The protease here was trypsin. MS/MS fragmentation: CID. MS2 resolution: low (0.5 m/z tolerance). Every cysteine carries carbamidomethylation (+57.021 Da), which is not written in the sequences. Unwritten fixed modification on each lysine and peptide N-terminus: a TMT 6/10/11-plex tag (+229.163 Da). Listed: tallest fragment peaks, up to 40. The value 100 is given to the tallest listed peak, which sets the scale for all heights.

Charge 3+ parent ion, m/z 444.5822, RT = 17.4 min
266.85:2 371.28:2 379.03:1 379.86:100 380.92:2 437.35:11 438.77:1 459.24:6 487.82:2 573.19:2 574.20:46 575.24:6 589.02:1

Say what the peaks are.
  266.85 y2++
  379.86 y4++
  437.35 y5++
  459.24 b2
  574.20 b3
  575.24 b3 isotope

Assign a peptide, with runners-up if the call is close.
NDDPERK, probability 99%

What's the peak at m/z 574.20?
m/z 574.20 is labelled b3, which refers to the first 3 residues (NDD), charge 1+.

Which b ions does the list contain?
b2 and b3.

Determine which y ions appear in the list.
y2, y4 and y5.

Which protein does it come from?
Ras-related protein Rab-35 (Rab35, Q6PHN9), residues 122 to 128.